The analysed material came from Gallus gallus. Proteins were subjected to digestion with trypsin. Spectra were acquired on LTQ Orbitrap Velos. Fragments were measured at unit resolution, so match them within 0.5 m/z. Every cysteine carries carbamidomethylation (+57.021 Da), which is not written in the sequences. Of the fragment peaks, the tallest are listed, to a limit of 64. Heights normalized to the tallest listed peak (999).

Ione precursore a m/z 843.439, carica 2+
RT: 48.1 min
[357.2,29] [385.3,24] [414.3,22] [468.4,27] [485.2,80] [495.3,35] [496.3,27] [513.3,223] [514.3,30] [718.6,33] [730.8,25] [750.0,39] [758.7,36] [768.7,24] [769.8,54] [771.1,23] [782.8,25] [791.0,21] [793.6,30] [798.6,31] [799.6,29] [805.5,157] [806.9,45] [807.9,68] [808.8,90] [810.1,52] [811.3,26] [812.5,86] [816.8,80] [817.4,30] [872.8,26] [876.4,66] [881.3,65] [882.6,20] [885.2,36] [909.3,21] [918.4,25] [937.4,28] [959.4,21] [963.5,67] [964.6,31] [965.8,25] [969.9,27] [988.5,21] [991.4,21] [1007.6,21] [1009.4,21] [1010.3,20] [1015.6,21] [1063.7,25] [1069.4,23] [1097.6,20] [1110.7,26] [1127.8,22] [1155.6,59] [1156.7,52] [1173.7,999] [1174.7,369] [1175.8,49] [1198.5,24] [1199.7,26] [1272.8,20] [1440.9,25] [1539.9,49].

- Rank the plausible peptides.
  GLQDVPLSASETQNVK, 99%

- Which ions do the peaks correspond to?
  b_4 (414.3) | a_5 (485.2) | b_5-H2O (495.3) | b_5 (513.3) | b_5 iso1 (514.3) | y_6 (718.6) | b_8-NH3 (793.6) | y_7 (805.5) | y_8 (876.4) | y_9 (963.5) | y_9 iso1 (964.6) | b_11 (1097.6) | y_11-H2O (1155.6) | y_11 (1173.7) | y_11 iso1 (1174.7) | b_12 (1198.5) | y_12 (1272.8) | b_14 (1440.9) | b_15 (1539.9)

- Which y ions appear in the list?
  y6, y7, y8, y9, y11 and y12.

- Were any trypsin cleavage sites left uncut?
  There are none.